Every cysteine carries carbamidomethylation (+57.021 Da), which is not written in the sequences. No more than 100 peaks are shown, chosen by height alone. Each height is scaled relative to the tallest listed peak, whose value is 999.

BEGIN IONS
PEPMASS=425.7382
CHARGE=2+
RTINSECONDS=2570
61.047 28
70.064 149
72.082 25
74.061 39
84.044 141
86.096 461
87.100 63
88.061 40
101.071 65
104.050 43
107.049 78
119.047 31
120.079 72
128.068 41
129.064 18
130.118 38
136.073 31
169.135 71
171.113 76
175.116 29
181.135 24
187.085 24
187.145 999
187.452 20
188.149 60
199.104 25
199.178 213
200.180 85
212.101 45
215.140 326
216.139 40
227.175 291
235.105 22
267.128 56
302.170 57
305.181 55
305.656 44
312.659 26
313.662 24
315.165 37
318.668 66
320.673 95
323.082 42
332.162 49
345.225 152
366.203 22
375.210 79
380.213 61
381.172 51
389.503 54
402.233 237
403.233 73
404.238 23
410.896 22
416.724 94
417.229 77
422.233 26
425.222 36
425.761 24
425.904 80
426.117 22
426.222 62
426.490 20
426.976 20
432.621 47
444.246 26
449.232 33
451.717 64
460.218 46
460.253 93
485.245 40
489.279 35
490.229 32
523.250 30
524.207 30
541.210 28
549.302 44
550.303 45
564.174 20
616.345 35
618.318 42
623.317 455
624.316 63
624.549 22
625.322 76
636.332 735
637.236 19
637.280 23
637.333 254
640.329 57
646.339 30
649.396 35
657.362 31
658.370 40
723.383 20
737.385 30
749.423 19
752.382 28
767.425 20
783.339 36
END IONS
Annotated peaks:
70.064  imm. P
74.061  a1
86.096  imm. L/I
87.100  imm. L/I 13C
120.079  imm. F
187.145  a2
188.149  a2 13C
215.140  b2
235.105  int SF
302.170  b3
305.181  y3
318.668  y6(2+)
366.203  y7-H2O(2+)
375.210  y7(2+)
402.233  y4
403.233  y4 13C
404.238  y4 13C2
416.724  parent-H2O(2+)
417.229  parent-H2O(2+) 13C
449.232  b4
549.302  y5
618.318  y6-H2O
636.332  y6
637.333  y6 13C
749.423  y7
Top candidate: TLSFPTGK
Reliability: 90%
Modifications: none; Calculated monoisotopic mass: 849.4596 Da; Intensity explained: 50%; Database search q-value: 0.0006; Species: Haloferax mediterranei; Residues whose order the peaks leave open: T6-K8

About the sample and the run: The material is from Haloferax mediterranei ATCC 33500. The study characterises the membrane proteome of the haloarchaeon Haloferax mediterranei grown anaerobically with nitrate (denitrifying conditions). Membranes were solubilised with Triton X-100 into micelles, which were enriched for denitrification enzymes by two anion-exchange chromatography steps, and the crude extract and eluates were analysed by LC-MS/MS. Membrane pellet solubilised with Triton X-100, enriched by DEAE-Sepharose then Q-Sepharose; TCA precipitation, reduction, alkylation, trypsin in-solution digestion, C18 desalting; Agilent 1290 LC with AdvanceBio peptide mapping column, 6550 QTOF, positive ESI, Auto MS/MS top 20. The sample was digested using trypsin. Fragmented using CID.